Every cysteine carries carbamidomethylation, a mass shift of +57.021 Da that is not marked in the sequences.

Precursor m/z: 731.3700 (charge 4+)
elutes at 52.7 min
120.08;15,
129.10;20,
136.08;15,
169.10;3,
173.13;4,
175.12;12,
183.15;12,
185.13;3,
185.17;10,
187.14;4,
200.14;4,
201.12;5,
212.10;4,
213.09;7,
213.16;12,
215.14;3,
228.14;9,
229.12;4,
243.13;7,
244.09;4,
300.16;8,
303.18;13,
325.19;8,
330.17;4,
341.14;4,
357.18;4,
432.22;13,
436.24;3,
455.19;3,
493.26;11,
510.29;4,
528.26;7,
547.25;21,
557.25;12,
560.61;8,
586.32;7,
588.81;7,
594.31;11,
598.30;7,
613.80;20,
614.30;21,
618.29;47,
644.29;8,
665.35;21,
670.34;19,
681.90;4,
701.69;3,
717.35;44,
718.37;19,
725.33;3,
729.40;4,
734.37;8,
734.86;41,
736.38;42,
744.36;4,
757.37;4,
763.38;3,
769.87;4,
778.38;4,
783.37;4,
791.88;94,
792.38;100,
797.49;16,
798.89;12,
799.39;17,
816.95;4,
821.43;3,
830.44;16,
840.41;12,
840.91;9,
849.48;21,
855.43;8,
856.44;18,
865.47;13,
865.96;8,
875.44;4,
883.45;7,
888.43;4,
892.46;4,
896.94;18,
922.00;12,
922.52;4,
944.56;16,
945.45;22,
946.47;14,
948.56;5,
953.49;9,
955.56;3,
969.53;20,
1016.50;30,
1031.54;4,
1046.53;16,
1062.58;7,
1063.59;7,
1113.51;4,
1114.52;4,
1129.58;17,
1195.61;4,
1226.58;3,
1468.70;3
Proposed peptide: DYHRPSVEEILENPLIADLVADEQR selected as M+1 - 0.90
Elemental formula: C127H201N35O44 | Calculated mass: 2920.4567 Da | Intensity explained: 60% | Organism: Homo sapiens | Precursor neutral mass: 2921.451 Da (M+1 peak) | Order taken from the database: D1-E8, A17-D18
Peak identities:
  136.08 imm(Y)
  175.12 y1+
  185.13 int(IA)
  185.17 int(LV-CO)
  201.12 int(VE-CO)
  212.10 int(NP)
  213.16 int(LV)
  215.14 int(EI-CO)
  229.12 int(VE)
  243.13 int(EI)
  244.09 int(EN)
  300.16 int(IAD)
  303.18 y2+
  325.19 int(NPL)
  341.14 int(ENP)
  357.18 int(LEN)
  432.22 y3+
  510.29 int(PLIAD)
  528.26 b13+++
  547.25 y4+
  557.25 b9++
  560.61 b14+++
  598.30 b15+++
  613.80 b10++
  614.30 b10++ isotope
  618.29 y5+
  670.34 b11++
  717.35 y6+
  734.86 b12++
  783.37 b13-NH3++
  791.88 b13++
  792.38 b13++ isotope
  830.44 y7+
  840.41 b14++
  888.43 b15-NH3++
  896.94 b15++
  953.49 b16++
  969.53 y17++
  1016.50 y9+
  1046.53 b18++
  1113.51 b9+
  1114.52 b9+ isotope
  1129.58 y10+
  1226.58 b10+
  1468.70 b12+

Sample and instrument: In terms of species, the sample is from Homo sapiens. Proteins were proteolysed with trypsin. The data were collected using HCD fragmentation.